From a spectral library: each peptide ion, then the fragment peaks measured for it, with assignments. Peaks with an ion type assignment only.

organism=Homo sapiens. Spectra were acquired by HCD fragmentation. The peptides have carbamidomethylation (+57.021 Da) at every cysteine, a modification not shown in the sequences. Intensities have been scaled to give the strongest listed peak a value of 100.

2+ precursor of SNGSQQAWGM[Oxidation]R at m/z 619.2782
174.089	4	a2
175.121	13	y1
202.085	35	b2
259.107	11	b3
315.180	6	y3-CH4SO
328.126	7	b4-H2O
329.113	6	b4-NH3
346.140	8	b4
379.181	100	y3
474.196	7	b5
501.266	7	y4-CH4SO
518.740	28	y9²⁺
565.260	84	y4
572.299	8	y5-CH4SO
584.243	7	b6-H2O
602.264	28	b6
610.275	56	prec-H2O²⁺
610.774	76	prec-NH3²⁺
636.300	71	y5
655.286	9	b7-H2O
656.273	10	b7-NH3
673.299	7	b7
764.360	47	y6
859.384	11	b8
892.429	24	y7
1036.481	40	y9
Confidence in the match: 0.99

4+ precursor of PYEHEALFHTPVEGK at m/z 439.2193
147.112	31	y1
169.133	23	PV-CO internal
173.092	15	EA-CO internal
186.123	12	y2-H2O
197.128	20	PV internal
201.087	13	EA internal
204.134	49	y2
233.128	23	a2
239.114	12	HT internal
249.097	11	EH-H2O internal
264.115	18	b4²⁺
265.151	37	y5²⁺
267.108	19	EH internal
315.166	37	y3-H2O
326.170	21	PVE internal
328.636	31	b5²⁺
333.176	39	y3
364.155	28	b6²⁺
375.197	14	y7-H2O²⁺
375.509	13	b9³⁺
420.697	20	b7²⁺
427.216	11	TPVE internal
430.169	11	YEH internal
432.245	24	y4
434.715	33	prec-H2O⁴⁺
434.965	33	prec-NH3⁴⁺
448.731	14	y8-H2O²⁺
527.220	20	b4
529.297	100	y5
540.795	14	y10-H2O²⁺
605.321	13	y11-H2O²⁺
630.345	22	y6
673.839	11	y12-H2O²⁺
727.305	31	b6
840.385	48	b7
987.452	30	b8
Confidence in the match: 0.99

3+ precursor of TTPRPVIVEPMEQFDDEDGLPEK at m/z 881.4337
120.082	4	imm(F)
130.087	4	y1-NH3
147.114	15	y1
185.166	16	VI-CO internal
203.104	9	b2
213.162	25	VI internal
227.104	11	EP internal
229.102	11	PM internal
358.145	15	EPM internal
373.212	78	y3
486.206	12	PMEQ internal
543.319	10	y5
637.788	4	y11-H2O²⁺
652.384	5	b6
730.883	6	b13-H2O²⁺
739.891	18	b13²⁺
765.472	26	b7
787.386	5	y7
816.365	4	y14-H2O²⁺
816.852	4	y14-NH3²⁺
825.357	24	y14²⁺
836.548	5	a8
864.541	21	b8
902.411	11	y8
965.593	10	a9
993.582	100	b9
1017.450	24	y9
1164.520	26	y10
1221.670	16	b11
1292.579	11	y11
1350.707	39	b12
1421.627	10	y12
Confidence in the match: 0.99

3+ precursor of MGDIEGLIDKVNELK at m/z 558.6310
102.056	8	imm(E)
104.053	100	imm(M)
129.103	30	y1-H2O
130.087	16	y1-NH3
143.118	10	GL-CO internal
147.113	30	y1
161.075	8	a2
171.113	6	GL internal
187.072	8	EG internal
189.070	20	b2
201.124	24	DI-CO internal
215.139	10	IE-CO internal
229.119	11	DI internal
243.134	11	IE internal
260.197	30	y2
286.140	16	GDI internal
300.156	16	IEG internal
304.097	30	b3
343.161	6	VNE internal
413.239	5	IEGL internal
415.183	10	GDIE internal
479.783	8	y8²⁺
503.282	13	y4
564.835	26	y10²⁺
602.351	13	y5
620.352	14	y11-H2O²⁺
629.356	21	y11²⁺
685.898	21	y12²⁺
730.446	16	y6
743.414	13	y13²⁺
762.919	5	y14-H2O²⁺
771.923	64	y14²⁺
845.473	39	y7
958.557	35	y8
1071.643	6	y9
1128.663	28	y10
1257.706	10	y11
Confidence in the match: 0.99

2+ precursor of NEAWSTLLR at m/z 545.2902
158.093	3	y1-NH3
159.092	20	imm(W)
175.120	25	y1
187.145	10	TL-CO internal
197.129	4	TL-H2O internal
215.140	16	TL internal
216.099	38	a2
226.083	21	b2-H2O
227.067	8	b2-NH3
244.094	66	b2
258.124	3	AW internal
271.176	5	y2-NH3
288.203	7	y2
297.120	4	b3-H2O
298.104	11	b3-NH3
315.131	42	b3
401.288	7	y3
501.213	3	b4
502.338	15	y4
589.369	75	y5
757.438	4	y6-H2O
758.424	6	y6-NH3
775.449	98	y6
846.486	100	y7
Confidence in the match: 0.99

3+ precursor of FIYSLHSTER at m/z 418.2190
110.072	18	imm(H)
120.082	100	imm(F)
136.077	25	imm(Y)
158.094	1	y1-NH3
173.129	5	SL-CO internal
175.120	13	y1
201.126	1	SL internal
223.109	10	YS-CO internal
223.157	2	LH-CO internal
225.100	2	HS internal
233.094	4	YS-H2O internal
233.166	71	a2
249.161	9	IY-CO internal
251.104	10	YS internal
251.151	6	LH internal
261.161	6	b2
277.157	4	IY internal
304.165	3	y2
306.150	11	y5-H2O²⁺
315.156	50	y5²⁺
320.176	3	SLH-H2O internal
338.185	4	SLH internal
346.179	6	IYS-H2O internal
362.692	5	y6-H2O²⁺
364.192	3	IYS internal
371.698	17	y6²⁺
405.211	8	y3
415.215	27	y7²⁺
455.195	1	HSTE internal
475.222	1	y4-NH3
487.740	13	y8-H2O²⁺
492.245	64	y4
496.747	54	y8²⁺
501.249	5	YSLH internal
553.289	7	y9²⁺
611.294	5	y5-H2O
629.304	49	y5
742.389	20	y6
829.422	27	y7
992.486	3	y8
Confidence in the match: 0.99